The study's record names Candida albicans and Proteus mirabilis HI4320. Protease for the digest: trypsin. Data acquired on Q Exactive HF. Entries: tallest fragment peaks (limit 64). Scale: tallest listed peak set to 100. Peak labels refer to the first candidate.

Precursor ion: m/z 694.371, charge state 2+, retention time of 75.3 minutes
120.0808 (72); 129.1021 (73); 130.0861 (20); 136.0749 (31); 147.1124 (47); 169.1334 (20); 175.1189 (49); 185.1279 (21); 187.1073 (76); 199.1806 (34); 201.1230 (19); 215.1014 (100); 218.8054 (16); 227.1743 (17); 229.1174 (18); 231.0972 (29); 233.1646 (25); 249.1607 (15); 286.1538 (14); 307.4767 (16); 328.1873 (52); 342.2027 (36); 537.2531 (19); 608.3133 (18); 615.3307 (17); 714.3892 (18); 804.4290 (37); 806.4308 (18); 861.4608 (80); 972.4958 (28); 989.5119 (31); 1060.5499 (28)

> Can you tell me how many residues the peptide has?
14 amino acid residues.

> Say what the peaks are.
b2	215.1014
y9	861.4608
a2	187.1073
b3	328.1873
y1	175.1189
y8	804.4290
Y immonium	136.0749
y10	989.5119
y11	1060.5499
y10-NH3	972.4958
internal-LA	185.1279
y6	608.3133
y3-NH3	286.1538

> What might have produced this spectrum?
DVLAQGPVAAYAGR
Estimated probability: 99%

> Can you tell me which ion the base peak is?
At m/z 215.1014: b2, corresponding to the first 2 residues (DV), charge 1+.

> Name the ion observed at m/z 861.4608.
m/z 861.4608 is due to y9, that is, the last 9 residues (GPVAAYAGR), charge 1+.

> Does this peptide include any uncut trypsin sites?
Missed cleavages: none.

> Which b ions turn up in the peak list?
b2 and b3.